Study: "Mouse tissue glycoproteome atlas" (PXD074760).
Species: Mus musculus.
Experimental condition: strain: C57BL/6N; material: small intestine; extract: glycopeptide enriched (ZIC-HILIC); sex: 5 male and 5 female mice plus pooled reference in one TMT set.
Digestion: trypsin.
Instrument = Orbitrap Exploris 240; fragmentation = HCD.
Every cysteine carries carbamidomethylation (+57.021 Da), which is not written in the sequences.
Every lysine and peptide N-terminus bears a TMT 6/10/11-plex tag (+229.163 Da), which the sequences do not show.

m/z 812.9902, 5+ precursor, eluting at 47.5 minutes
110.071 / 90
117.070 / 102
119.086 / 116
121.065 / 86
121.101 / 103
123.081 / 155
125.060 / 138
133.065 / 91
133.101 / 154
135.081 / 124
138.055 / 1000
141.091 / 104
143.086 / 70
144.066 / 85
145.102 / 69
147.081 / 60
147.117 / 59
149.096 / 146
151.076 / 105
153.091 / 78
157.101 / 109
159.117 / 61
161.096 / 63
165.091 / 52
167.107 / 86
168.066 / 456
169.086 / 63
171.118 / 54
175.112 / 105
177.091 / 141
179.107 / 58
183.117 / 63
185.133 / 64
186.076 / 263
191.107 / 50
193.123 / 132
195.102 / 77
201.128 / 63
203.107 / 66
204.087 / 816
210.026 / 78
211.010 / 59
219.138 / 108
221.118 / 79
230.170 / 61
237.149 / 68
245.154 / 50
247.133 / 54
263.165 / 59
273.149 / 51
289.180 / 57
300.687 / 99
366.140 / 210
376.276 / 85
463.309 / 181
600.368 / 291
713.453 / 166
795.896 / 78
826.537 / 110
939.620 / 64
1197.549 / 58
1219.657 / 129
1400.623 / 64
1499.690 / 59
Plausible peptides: none found
Neutral mass: 4059.915 Da